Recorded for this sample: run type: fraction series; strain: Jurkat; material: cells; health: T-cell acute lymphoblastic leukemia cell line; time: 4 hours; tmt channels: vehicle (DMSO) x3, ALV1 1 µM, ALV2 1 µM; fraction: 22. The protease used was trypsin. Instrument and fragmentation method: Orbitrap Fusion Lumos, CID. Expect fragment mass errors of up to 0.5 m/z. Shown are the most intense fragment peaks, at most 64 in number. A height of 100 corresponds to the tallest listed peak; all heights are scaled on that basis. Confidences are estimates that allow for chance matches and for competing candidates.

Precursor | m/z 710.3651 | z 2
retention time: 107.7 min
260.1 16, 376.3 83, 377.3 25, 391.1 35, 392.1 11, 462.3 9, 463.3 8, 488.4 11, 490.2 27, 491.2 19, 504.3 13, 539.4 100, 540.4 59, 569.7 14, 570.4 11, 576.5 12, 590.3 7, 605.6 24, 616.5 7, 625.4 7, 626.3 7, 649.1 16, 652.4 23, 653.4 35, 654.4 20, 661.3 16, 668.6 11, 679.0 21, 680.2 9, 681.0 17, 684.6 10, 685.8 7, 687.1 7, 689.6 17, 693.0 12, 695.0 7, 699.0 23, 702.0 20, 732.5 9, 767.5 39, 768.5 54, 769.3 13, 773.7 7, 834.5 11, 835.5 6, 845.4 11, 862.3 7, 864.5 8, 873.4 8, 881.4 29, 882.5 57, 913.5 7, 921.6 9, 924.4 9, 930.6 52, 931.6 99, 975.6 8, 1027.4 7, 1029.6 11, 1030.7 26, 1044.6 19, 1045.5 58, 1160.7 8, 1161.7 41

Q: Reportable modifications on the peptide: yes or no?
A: Yes, as follows: carbamidomethylation on C2 and a TMT 6/10/11-plex tag on K9.

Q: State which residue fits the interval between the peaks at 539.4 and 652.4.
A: For a gap of 113.0, the match is leucine or isoleucine (L/I), with residue mass 113.1.

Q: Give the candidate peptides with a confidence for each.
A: {"VC(cam)MVYDLYK(tmt)": "99%"}

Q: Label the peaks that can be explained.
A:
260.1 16 b2, 376.3 83 y1, 377.3 25 y1 isotope, 391.1 35 b3, 392.1 11 b3 isotope, 462.3 9 a4, 463.3 8 n/a, 488.4 11 n/a, 490.2 27 b4, 491.2 19 n/a, 504.3 13 n/a, 539.4 100 y2, 540.4 59 n/a, 569.7 14 n/a, 570.4 11 n/a, 576.5 12 n/a, 590.3 7 n/a, 605.6 24 n/a, 616.5 7 n/a, 625.4 7 a5, 626.3 7 n/a, 649.1 16 n/a, 652.4 23 y3, 653.4 35 b5, 654.4 20 b5 isotope, 661.3 16 n/a, 668.6 11 n/a, 679.0 21 n/a, 680.2 9 n/a, 681.0 17 n/a, 684.6 10 n/a, 685.8 7 n/a, 687.1 7 n/a, 689.6 17 n/a, 693.0 12 n/a, 695.0 7 n/a, 699.0 23 n/a, 702.0 20 n/a, 732.5 9 n/a, 767.5 39 y4, 768.5 54 b6, 769.3 13 b6 isotope, 773.7 7 n/a, 834.5 11 n/a, 835.5 6 n/a, 845.4 11 n/a, 862.3 7 n/a, 864.5 8 b7-NH3, 873.4 8 n/a, 881.4 29 b7, 882.5 57 n/a, 913.5 7 y5-NH3, 921.6 9 n/a, 924.4 9 n/a, 930.6 52 y5, 931.6 99 n/a, 975.6 8 n/a, 1027.4 7 b8-NH3, 1029.6 11 y6, 1030.7 26 n/a, 1044.6 19 b8, 1045.5 58 n/a, 1160.7 8 y7, 1161.7 41 n/a

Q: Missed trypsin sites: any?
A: No missed sites.

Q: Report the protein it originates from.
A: Bifunctional purine biosynthesis protein ATIC (ATIC, P31939), residues 286 to 294.

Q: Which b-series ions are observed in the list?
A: b2, b3, b4, b5, b6, b7 and b8.

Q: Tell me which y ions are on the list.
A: y1, y2, y3, y4, y5, y6 and y7.